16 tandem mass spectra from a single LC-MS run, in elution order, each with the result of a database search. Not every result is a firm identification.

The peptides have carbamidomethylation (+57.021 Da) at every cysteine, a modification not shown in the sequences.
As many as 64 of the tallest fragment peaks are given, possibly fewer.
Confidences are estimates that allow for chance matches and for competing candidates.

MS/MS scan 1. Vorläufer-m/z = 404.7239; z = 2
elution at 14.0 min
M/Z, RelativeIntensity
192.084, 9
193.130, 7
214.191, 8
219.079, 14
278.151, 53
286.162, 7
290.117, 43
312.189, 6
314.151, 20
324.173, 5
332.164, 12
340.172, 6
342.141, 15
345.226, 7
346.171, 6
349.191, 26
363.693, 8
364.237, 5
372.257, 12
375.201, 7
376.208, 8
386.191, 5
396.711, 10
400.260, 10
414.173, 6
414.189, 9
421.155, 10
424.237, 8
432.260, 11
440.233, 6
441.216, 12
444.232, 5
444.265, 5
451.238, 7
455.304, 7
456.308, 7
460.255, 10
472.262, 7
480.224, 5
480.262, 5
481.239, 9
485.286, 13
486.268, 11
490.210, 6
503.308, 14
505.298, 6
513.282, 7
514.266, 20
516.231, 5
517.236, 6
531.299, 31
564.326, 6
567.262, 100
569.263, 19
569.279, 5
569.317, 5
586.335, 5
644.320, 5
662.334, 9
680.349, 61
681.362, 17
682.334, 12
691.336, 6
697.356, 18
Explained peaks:
m/z 278.15: y2 +MK
m/z 349.19: y3 +A
m/z 480.22: y4 +M
m/z 567.26: y5 +S
m/z 680.35: y6 +I
m/z 460.26: b4
m/z 531.30: b5 +A
m/z 662.33: b6 +M
m/z 332.16: y3-NH3
m/z 312.19: b3-NH3
m/z 513.28: b5-H2O
m/z 514.27: b5-NH3
m/z 644.32: b6-H2O
m/z 214.19: a2
m/z 432.26: a4
m/z 219.08: int(SM)
m/z 290.12: int(SMA)
m/z 421.16: int(SMAM)
Call: KISMAMK
Assignment confidence: firm
Formula: C34H65N9O9S2 | Explained intensity: 52% | Cleavages seen: 6 of 6 | Neutral mass: 807.433 Da

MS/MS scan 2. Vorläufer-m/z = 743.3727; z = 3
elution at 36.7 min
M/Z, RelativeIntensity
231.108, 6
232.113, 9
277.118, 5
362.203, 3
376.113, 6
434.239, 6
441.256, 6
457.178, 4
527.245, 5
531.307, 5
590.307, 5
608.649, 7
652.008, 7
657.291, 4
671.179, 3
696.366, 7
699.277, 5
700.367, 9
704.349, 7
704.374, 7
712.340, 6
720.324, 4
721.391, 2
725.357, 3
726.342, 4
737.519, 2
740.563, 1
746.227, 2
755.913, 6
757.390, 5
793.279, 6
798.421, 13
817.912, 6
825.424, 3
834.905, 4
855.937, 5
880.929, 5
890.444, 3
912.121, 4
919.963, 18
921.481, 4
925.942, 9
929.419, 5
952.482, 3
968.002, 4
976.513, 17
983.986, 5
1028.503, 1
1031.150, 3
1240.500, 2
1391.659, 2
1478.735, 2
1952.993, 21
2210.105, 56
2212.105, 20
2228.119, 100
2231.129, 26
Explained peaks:
m/z 362.20: y3 +SQK
m/z 725.36: y6 +EYA
m/z 704.37: y12++
m/z 798.42: y14++ +ST
m/z 919.96: y16++ +EN
m/z 976.51: y17++ +I
m/z 700.37: y18+++ +F
m/z 277.12: b2 +EF
m/z 720.32: b6
m/z 968.00: y17-NH3++
m/z 2228.12: p
Call: EFIENSTLKESPKEYASQK
Assignment confidence: good
Formula: C98H154N24O35 | Explained intensity: 37% | Cleavages seen: 8 of 18 | Neutral mass: 2227.096 Da

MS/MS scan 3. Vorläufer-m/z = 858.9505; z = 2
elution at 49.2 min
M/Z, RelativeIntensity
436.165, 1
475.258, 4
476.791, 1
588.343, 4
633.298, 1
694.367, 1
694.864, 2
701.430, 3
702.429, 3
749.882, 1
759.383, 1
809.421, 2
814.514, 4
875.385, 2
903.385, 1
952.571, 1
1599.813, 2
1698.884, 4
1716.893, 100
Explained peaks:
m/z 475.26: y5
m/z 588.34: y6 +I
m/z 701.43: y7 +I
m/z 814.51: y8 +I
m/z 694.37: y13++
m/z 809.42: y15++ +TE
m/z 903.39: b8
m/z 749.88: y14-H2O++
m/z 1599.81: y15-H2O
m/z 633.30: b6-H2O
m/z 875.39: a8
m/z 1716.89: p
m/z 694.86: y13++ isotope
Call: VTEYSADHIIIATGAR
Assignment confidence: good
Formula: C75H121N21O25 | Explained intensity: 92% | Cleavages seen: 6 of 15 | Neutral mass: 1715.886 Da

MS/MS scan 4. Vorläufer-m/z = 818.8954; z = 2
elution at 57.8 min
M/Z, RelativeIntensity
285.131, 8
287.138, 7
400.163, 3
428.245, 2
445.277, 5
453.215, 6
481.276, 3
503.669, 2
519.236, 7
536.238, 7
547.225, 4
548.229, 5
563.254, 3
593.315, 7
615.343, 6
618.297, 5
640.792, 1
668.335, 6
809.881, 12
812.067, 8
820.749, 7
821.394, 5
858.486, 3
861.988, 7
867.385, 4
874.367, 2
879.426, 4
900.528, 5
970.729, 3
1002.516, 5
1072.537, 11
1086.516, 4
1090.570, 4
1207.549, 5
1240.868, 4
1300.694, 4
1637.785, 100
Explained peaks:
m/z 445.28: y4
m/z 1090.57: y10
m/z 285.13: b2 +HF
m/z 400.16: b3 +D
m/z 547.23: b4 +F
m/z 428.25: y4-NH3
m/z 1072.54: y10-H2O
m/z 519.24: a4
m/z 809.88: p-H2O++
Call: HFDFVCEGVTQGIK
Assignment confidence: good
Formula: C73H109N19O22S | Explained intensity: 20% | Cleavages seen: 4 of 13 | Neutral mass: 1635.776 Da

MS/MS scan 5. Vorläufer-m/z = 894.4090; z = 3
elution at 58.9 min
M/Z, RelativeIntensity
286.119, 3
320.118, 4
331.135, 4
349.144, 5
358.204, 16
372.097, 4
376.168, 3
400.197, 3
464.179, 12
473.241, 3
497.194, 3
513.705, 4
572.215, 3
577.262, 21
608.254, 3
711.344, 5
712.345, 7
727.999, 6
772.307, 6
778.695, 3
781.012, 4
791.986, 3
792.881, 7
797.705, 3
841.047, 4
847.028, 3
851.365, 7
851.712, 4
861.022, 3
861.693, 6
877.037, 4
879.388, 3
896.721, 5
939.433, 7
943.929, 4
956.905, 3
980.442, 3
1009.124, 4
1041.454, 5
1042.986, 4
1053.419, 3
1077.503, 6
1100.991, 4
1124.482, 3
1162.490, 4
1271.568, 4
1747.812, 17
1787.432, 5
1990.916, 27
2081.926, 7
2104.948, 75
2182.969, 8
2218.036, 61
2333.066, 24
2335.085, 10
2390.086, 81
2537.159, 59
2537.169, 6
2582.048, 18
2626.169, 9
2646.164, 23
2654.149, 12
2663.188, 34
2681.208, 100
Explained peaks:
m/z 358.20: y3 +PNK
m/z 473.24: y4 +D
m/z 711.34: y12++
m/z 792.88: y13++ +Y
m/z 1747.81: y14 +Y
m/z 1990.92: y16 +NE
m/z 2104.95: y17 +N
m/z 2218.04: y18 +L
m/z 2333.07: y19 +D
m/z 2390.09: y20 +G
m/z 2537.16: y21 +F
m/z 349.14: b4
m/z 464.18: b5 +D
m/z 577.26: b6 +L
m/z 1162.49: b20++
m/z 1100.99: y18-NH3++
m/z 331.14: b4-H2O
m/z 2681.21: p
Call: GSFGDLNNEYYVTDENYVKDPNK
Assignment confidence: firm
Formula: C118H169N29O43 | Explained intensity: 65% | Cleavages seen: 11 of 22 | Neutral mass: 2680.205 Da

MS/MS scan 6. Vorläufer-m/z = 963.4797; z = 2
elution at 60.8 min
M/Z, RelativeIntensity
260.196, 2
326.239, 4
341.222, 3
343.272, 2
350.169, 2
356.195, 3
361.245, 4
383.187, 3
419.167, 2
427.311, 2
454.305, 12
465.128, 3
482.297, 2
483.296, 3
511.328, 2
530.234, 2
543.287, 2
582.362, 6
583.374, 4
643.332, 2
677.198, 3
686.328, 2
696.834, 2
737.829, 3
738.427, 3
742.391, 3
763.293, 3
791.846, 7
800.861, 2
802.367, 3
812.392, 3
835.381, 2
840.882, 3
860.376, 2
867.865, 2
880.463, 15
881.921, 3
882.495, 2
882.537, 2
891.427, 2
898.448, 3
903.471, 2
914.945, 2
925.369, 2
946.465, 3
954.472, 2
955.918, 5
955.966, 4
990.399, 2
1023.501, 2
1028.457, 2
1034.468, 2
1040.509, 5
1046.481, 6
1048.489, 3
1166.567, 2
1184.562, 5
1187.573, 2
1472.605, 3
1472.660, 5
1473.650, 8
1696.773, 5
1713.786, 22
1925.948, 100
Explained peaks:
m/z 260.20: y2 +LK
m/z 361.25: y3 +T
m/z 880.46: y8
m/z 1040.51: y9 +C
m/z 1184.56: y11 +SG
m/z 1472.66: y14 +GAC
m/z 800.86: y15++ +Q
m/z 1713.79: y16 +L
m/z 326.24: b3 +VIL
m/z 454.31: b4 +Q
m/z 511.33: b5 +G
m/z 582.36: b6 +A
m/z 742.39: b7 +C
m/z 1046.48: b10 +SGC
m/z 1023.50: y9-NH3
m/z 1166.57: y11-H2O
m/z 791.85: y15-H2O++
m/z 1696.77: y16-NH3
m/z 812.39: b8-NH3
m/z 1028.46: b10-H2O
m/z 954.47: p-H2O++
m/z 1925.95: p
m/z 350.17: int(TFT)
Call: VILQGACSGCPSSTFTLK
Assignment confidence: firm
Formula: C82H136N22O27S2 | Explained intensity: 67% | Cleavages seen: 10 of 17 | Neutral mass: 1924.945 Da

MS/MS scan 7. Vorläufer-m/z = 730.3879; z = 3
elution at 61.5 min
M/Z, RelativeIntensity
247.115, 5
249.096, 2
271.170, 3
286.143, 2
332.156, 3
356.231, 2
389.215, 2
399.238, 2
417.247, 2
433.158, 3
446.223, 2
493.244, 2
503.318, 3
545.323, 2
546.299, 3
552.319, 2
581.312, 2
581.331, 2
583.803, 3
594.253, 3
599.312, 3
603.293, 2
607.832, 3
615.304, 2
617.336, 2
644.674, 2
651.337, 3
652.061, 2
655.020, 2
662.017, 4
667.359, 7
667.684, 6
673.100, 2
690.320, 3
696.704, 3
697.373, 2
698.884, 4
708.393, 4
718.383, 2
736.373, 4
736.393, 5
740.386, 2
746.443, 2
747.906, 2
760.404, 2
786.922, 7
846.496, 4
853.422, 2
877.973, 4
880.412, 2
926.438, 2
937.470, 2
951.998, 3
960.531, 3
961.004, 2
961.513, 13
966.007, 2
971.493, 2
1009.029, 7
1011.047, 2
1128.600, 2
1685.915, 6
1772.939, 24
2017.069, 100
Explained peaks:
m/z 503.32: y4
m/z 846.50: y7 +TIE
m/z 607.83: y11++
m/z 651.34: y12++ +S
m/z 736.39: y14++ +GL
m/z 786.92: y15++ +T
m/z 1685.92: y16 +I
m/z 1772.94: y17 +S
m/z 2017.07: y19 +PF
m/z 1009.03: y19++
m/z 696.70: y20+++ +A
m/z 617.34: b6
m/z 718.38: b7 +T
m/z 698.88: y13-H2O++
m/z 877.97: y17-H2O++
m/z 952.00: y18-NH3++
m/z 599.31: b6-H2O
Call: TAPFSITGLSSGSHTIEIKDK
Assignment confidence: good
Formula: C96H157N25O33 | Explained intensity: 59% | Cleavages seen: 10 of 20 | Neutral mass: 2188.142 Da

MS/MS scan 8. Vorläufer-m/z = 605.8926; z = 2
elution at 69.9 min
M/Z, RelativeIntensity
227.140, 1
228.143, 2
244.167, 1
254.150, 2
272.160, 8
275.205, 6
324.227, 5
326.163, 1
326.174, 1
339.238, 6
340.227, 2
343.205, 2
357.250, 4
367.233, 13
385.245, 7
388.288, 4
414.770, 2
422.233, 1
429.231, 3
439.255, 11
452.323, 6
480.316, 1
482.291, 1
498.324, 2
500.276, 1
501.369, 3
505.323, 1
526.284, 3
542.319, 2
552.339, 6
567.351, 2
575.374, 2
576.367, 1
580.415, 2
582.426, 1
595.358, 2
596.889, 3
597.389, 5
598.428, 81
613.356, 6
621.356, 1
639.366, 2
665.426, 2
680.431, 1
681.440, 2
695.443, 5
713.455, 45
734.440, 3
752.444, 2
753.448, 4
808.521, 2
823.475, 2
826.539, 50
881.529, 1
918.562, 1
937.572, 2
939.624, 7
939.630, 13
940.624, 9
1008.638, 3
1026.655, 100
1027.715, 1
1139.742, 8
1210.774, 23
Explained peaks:
m/z 275.21: y2 +KK
m/z 388.29: y3 +L
m/z 598.43: y5 +PL
m/z 713.46: y6 +D
m/z 826.54: y7 +I
m/z 939.62: y8 +L
m/z 1026.66: y9 +S
m/z 1139.74: y10 +L
m/z 272.16: b3 +ALS
m/z 385.25: b4 +L
m/z 498.32: b5 +I
m/z 613.36: b6 +D
m/z 695.44: y6-H2O
m/z 808.52: y7-H2O
m/z 1008.64: y9-H2O
m/z 505.32: y9-NH3++
m/z 254.15: b3-H2O
m/z 367.23: b4-H2O
m/z 480.32: b5-H2O
m/z 918.56: b9-H2O
m/z 244.17: a3
m/z 357.25: a4
m/z 596.89: p-H2O++
m/z 1210.77: p
m/z 324.23: int(PLL)
m/z 429.23: int(SLID)
m/z 439.26: int(LIDP)
m/z 452.32: int(PLLK)
m/z 597.39: p-H2O++ isotope
Call: ALSLIDPLLKK
Assignment confidence: firm
Formula: C57H103N13O15 | Explained intensity: 82% | Cleavages seen: 8 of 10 | Neutral mass: 1209.771 Da

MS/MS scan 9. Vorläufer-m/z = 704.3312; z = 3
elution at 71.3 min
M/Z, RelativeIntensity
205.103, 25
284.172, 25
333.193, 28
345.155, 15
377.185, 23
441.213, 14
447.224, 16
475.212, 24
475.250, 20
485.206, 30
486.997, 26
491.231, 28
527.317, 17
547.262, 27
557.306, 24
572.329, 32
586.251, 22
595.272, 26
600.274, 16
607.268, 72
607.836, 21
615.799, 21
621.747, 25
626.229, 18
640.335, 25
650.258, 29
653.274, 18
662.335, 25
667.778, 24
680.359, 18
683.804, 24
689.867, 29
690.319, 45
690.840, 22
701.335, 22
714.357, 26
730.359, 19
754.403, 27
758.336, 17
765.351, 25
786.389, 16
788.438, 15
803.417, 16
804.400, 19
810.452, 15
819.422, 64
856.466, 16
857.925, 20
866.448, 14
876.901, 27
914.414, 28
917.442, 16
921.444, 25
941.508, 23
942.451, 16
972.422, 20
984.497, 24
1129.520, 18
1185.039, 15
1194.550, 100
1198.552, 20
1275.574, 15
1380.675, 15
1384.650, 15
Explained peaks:
m/z 284.17: y2 +HK
m/z 607.27: y4 +CY
m/z 819.42: y6 +VI
m/z 1194.55: y9 +PDY
m/z 690.32: y11++ +AN
m/z 942.45: y15++
m/z 917.44: b8
m/z 1129.52: b10 +PD
m/z 714.36: b6-H2O
m/z 1275.57: b11-NH3
Call: QVDFLEANPDYVICYHK
Assignment confidence: good
Formula: C96H139N23O29S | Explained intensity: 25% | Cleavages seen: 7 of 16 | Neutral mass: 2109.972 Da

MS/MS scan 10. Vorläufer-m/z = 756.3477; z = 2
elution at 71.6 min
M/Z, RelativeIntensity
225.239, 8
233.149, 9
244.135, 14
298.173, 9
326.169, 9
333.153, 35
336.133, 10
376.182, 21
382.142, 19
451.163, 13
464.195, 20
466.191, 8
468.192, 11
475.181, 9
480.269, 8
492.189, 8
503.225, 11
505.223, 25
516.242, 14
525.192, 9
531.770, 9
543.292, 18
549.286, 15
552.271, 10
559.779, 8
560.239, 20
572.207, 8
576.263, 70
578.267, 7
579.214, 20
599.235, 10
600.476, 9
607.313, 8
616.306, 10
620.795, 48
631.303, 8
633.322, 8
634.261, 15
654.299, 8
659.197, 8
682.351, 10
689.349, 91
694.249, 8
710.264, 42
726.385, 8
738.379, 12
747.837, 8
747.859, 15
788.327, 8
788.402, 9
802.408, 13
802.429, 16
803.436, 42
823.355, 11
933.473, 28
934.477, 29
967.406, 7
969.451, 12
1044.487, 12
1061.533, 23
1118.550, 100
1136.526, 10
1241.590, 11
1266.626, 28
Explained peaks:
m/z 376.18: y3 +DNK
m/z 505.22: y4 +E
m/z 576.26: y5 +A
m/z 689.35: y6 +I
m/z 802.43: y7 +I
m/z 933.47: y8 +M
m/z 1061.53: y9 +Q
m/z 1118.55: y10 +G
m/z 559.78: y10++
m/z 633.32: y11++ +F
m/z 451.16: b4
m/z 579.21: b5 +Q
m/z 710.26: b6 +M
m/z 823.36: b7 +I
m/z 1136.53: b10 +IAE
m/z 1044.49: y9-NH3
m/z 747.84: p-NH3++
m/z 464.20: int(MFGQ)
m/z 934.48: y8 isotope
Call: DMFGQMIIAEDNK
Assignment confidence: firm
Formula: C64H102N16O22S2 | Explained intensity: 49% | Cleavages seen: 9 of 12 | Neutral mass: 1510.681 Da

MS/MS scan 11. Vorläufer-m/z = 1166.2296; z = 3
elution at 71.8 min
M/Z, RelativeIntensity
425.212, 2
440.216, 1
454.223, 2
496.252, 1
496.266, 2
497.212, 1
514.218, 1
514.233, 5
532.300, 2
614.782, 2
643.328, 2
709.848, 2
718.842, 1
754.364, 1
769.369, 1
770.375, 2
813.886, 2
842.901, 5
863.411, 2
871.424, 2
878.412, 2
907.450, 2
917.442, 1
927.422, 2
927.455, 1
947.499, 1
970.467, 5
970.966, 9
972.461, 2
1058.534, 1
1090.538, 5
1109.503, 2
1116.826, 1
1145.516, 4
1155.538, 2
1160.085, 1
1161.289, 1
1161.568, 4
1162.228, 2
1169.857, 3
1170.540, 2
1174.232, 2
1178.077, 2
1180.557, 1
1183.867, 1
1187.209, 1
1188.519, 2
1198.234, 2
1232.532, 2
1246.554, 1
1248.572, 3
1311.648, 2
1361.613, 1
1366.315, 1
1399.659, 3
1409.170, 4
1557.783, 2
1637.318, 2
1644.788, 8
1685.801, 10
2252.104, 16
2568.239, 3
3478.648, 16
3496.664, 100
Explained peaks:
m/z 425.21: y3 +YSR
m/z 496.25: y4 +A
m/z 643.33: y5 +F
m/z 1399.66: y12
m/z 842.90: y15++ +PST
m/z 878.41: y16++ +A
m/z 970.47: y18++ +SP
m/z 514.22: b5
m/z 1145.52: b11
m/z 1246.55: b12 +T
m/z 1557.78: b15 +PTL
m/z 1644.79: b16 +S
m/z 754.36: y6-NH3
m/z 3496.66: p
m/z 970.97: y18++ isotope
Call: NNPSTPAFTNTTPTLSPAPSTDLTNANQFAYSR
Assignment confidence: good
Formula: C151H230N42O54 | Explained intensity: 52% | Cleavages seen: 11 of 32 | Neutral mass: 3495.667 Da

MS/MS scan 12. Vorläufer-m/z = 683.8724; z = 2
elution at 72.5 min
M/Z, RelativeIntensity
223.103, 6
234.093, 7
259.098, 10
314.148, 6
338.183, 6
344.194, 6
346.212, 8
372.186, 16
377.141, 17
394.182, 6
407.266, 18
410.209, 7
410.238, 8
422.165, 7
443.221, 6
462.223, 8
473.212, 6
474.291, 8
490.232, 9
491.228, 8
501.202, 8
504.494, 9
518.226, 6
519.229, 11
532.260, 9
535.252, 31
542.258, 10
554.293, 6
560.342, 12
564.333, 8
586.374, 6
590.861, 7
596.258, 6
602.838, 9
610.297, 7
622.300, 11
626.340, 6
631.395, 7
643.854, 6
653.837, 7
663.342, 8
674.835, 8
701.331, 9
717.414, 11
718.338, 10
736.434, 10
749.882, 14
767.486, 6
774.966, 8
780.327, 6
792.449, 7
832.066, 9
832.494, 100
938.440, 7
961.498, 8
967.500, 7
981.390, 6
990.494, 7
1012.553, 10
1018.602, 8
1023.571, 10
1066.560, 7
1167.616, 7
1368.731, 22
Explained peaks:
m/z 407.27: y3 +IFK
m/z 832.49: y7
m/z 422.17: b4
m/z 535.25: b5 +L
m/z 518.23: b5-NH3
m/z 701.33: b7-H2O
m/z 372.19: int(SGNL)
Call: YSGNLPSIQIFK
Assignment confidence: good
Formula: C64H99N15O18 | Explained intensity: 28% | Cleavages seen: 3 of 11 | Neutral mass: 1365.730 Da

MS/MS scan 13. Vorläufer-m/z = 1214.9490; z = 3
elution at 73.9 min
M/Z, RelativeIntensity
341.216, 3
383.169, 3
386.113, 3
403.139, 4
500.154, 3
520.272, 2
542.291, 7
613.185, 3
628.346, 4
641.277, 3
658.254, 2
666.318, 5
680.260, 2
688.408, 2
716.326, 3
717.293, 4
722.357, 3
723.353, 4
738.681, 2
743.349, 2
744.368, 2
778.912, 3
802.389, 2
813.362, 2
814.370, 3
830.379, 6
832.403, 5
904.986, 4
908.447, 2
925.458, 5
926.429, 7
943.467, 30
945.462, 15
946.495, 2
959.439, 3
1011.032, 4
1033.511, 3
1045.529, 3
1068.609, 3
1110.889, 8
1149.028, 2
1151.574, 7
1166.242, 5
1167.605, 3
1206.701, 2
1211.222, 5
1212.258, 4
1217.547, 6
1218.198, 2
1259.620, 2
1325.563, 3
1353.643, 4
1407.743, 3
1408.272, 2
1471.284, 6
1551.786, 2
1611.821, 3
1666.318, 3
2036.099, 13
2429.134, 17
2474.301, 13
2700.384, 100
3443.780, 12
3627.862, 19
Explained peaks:
m/z 2474.30: y24
m/z 2700.38: y26 +PE
m/z 1471.28: y28++ +QI
m/z 542.29: b5
m/z 830.38: b7 +CQ
m/z 943.47: b8 +I
m/z 813.36: b7-NH3
m/z 925.46: b8-H2O
m/z 926.43: b8-NH3
m/z 1151.57: b10-H2O
m/z 802.39: a7
m/z 341.22: int(IIN)
m/z 403.14: int(NCQ)
Call: TVINNCQIPEPNVEPAAAAVIINSDADLDKSVHK
Assignment confidence: tentative
Neutral mass: 3641.825 Da

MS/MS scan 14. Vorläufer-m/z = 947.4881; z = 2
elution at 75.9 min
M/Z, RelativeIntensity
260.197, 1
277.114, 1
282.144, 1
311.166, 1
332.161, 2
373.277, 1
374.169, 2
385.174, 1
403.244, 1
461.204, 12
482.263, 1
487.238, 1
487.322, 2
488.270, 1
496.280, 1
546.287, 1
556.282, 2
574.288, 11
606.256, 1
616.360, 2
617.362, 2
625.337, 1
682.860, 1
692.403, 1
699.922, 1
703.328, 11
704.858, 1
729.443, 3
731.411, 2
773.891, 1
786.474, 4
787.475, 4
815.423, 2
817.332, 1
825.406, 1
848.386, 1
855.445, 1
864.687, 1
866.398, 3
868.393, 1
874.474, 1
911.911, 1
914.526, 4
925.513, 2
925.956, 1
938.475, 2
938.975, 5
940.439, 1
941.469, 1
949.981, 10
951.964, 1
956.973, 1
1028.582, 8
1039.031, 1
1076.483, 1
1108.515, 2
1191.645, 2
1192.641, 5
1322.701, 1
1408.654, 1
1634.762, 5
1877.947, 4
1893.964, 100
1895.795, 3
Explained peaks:
m/z 260.20: y2 +IK
m/z 373.28: y3 +I
m/z 487.32: y4 +N
m/z 616.36: y5 +E
m/z 729.44: y6 +L
m/z 786.47: y7 +G
m/z 914.53: y8 +Q
m/z 1028.58: y9 +N
m/z 1191.65: y10 +Y
m/z 855.45: y14++
m/z 332.16: b3 +SPF
m/z 461.20: b4 +E
m/z 574.29: b5 +I
m/z 703.33: b6 +E
m/z 866.40: b7 +Y
m/z 1108.52: b9 +NQ
m/z 1634.76: b14
m/z 556.28: b5-H2O
m/z 848.39: b7-H2O
m/z 938.48: p-H2O++
m/z 938.98: p-NH3++
m/z 1893.96: p
m/z 374.17: int(PFE)
m/z 787.48: y7 isotope
Call: SPFEIEYNQGLENIIK
Assignment confidence: firm
Formula: C86H132N20O28 | Explained intensity: 74% | Cleavages seen: 13 of 15 | Neutral mass: 1892.962 Da

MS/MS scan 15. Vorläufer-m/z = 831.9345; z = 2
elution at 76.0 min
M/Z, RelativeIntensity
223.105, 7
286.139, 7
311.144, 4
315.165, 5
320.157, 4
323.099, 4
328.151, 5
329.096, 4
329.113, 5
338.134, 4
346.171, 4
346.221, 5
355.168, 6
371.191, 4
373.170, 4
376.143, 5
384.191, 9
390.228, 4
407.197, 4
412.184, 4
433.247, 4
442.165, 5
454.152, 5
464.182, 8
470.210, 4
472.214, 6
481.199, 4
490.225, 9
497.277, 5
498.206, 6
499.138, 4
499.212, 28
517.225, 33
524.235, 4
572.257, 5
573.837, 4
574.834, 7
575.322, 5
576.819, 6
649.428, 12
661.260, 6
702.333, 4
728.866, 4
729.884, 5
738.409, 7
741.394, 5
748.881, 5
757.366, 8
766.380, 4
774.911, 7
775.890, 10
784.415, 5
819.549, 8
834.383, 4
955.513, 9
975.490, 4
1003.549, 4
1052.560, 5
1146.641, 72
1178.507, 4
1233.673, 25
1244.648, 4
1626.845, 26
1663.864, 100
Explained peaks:
m/z 649.43: y5
m/z 1146.64: y10
m/z 1233.67: y11 +S
m/z 286.14: b3 +LGD
m/z 517.23: b6 +GSS
m/z 766.38: y15-H2O++
m/z 412.18: b5-H2O
m/z 499.21: b6-H2O
Call: LGDGSSPDDGIYILLK
Assignment confidence: good
Formula: C74H119N17O26 | Explained intensity: 31% | Cleavages seen: 4 of 15 | Neutral mass: 1661.854 Da

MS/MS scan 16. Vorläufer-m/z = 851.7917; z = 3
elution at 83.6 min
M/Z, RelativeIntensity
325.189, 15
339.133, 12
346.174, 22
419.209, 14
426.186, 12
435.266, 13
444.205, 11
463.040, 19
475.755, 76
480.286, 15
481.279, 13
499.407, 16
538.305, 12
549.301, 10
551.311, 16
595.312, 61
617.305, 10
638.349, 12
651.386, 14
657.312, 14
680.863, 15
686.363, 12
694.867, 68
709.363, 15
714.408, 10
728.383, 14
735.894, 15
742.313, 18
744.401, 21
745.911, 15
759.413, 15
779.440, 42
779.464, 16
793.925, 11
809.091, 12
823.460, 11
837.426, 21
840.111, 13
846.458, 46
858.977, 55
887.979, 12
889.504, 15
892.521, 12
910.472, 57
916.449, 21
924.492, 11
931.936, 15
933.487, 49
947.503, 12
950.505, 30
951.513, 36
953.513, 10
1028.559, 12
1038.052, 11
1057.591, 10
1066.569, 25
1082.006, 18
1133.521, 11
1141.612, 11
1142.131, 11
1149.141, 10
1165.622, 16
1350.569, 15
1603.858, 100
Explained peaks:
m/z 480.29: y4
m/z 595.31: y5 +D
m/z 779.44: y7 +AL
m/z 910.47: y8 +M
m/z 1066.57: y10 +GV
m/z 1165.62: y11 +V
m/z 1603.86: y15
m/z 858.98: y16++ +L
m/z 1149.14: y22++
m/z 709.36: b7
m/z 837.43: b8 +Q
m/z 950.51: b9 +L
m/z 793.93: y15-NH3++
m/z 933.49: b9-NH3
m/z 325.19: int(PLN)
m/z 538.31: int(PLNNV)
Call: QQNAGPLQLPLNNVGVMALDYLGK
Assignment confidence: good
Formula: C113H185N31O34S | Explained intensity: 39% | Cleavages seen: 10 of 23 | Neutral mass: 2552.353 Da

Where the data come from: Organism(s): Flavobacterium johnsoniae. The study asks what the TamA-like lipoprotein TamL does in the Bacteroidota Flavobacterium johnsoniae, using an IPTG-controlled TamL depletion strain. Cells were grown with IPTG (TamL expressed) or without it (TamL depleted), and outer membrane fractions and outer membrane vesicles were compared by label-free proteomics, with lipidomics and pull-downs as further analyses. Sample details: medium: CYE medium. Proteins were cut into peptides with trypsin. Acquired on timsTOF Pro.